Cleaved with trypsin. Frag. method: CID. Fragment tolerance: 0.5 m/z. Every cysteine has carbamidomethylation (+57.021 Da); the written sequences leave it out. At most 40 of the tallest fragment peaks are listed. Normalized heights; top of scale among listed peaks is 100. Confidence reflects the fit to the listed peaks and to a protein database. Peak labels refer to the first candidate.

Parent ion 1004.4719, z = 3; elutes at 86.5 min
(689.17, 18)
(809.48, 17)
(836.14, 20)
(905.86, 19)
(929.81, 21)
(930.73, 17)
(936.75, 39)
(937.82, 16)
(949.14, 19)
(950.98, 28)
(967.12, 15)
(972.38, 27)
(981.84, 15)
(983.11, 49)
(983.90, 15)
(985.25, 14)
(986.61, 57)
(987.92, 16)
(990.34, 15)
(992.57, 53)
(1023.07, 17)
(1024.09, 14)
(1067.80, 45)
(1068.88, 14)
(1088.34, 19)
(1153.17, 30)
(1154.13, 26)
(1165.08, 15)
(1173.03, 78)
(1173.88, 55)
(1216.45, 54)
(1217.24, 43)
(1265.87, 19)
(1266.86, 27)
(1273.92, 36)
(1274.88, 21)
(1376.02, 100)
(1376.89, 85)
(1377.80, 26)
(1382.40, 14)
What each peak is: y7 (689.17); y8 (836.14); y9 (950.98); y11 (1153.17); y15^2 (809.48); y18^2 (936.75); y20^2 (1067.80); y22^2 (1173.03); y23^2 (1216.45); y24^2 (1273.92); y26^2 (1376.02); b17^2 (929.81); b20^2 (1088.34); y11 iso1 (1154.13)
Candidate sequences:
1) LM(+15.99)GFDSPIFN(+0.98)ALAHVLDSDDFPSSGVDK	80%
2) something unlisted	20%
Precursor neutral mass: 3010.394 Da